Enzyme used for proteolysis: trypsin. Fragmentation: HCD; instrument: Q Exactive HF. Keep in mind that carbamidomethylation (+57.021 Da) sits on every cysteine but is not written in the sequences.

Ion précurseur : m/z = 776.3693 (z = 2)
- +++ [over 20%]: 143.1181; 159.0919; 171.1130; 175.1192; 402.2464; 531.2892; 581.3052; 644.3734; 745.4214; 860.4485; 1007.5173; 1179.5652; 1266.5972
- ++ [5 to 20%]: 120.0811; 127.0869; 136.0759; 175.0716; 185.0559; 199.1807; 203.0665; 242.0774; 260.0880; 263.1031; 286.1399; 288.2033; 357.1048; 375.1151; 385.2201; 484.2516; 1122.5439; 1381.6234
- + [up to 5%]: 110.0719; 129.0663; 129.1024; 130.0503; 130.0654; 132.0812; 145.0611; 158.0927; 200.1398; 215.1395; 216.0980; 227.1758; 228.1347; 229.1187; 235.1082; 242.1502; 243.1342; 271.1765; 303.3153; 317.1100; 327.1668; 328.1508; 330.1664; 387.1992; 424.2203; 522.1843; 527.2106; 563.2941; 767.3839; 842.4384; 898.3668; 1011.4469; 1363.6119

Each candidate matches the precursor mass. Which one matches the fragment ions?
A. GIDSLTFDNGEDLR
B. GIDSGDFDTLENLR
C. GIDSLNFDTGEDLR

It's B: GIDSGDFDTLENLR. Looking at matched b and y ions, we get 7 for A, 14 for B and 7 for C.

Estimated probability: 0.99
Assignments:
ion	m/z
immonium F	120.0811
a2	143.1181
internal-SG	145.0611
y1-NH3	158.0927
b2	171.1130
internal-DS-CO	175.0716
y1	175.1192
internal-DS-H2O	185.0559
internal-NL-CO	200.1398
internal-DS	203.0665
internal-TL	215.1395
internal-NL	228.1347
internal-ID	229.1187
internal-DF-CO	235.1082
internal-DSG-H2O	242.0774
internal-LE	243.1342
internal-DSG	260.0880
internal-DF	263.1031
y2-NH3	271.1765
b3	286.1399
y2	288.2033
internal-DTL	330.1664
internal-DSGD	375.1151
y3-NH3	385.2201
y3	402.2464
b6-H2O	527.2106
y4	531.2892
y5	644.3734
y6	745.4214
y7-H2O	842.4384
y7	860.4485
y8	1007.5173
y9	1122.5439
y10	1179.5652
y11	1266.5972
y12-H2O	1363.6119
y12	1381.6234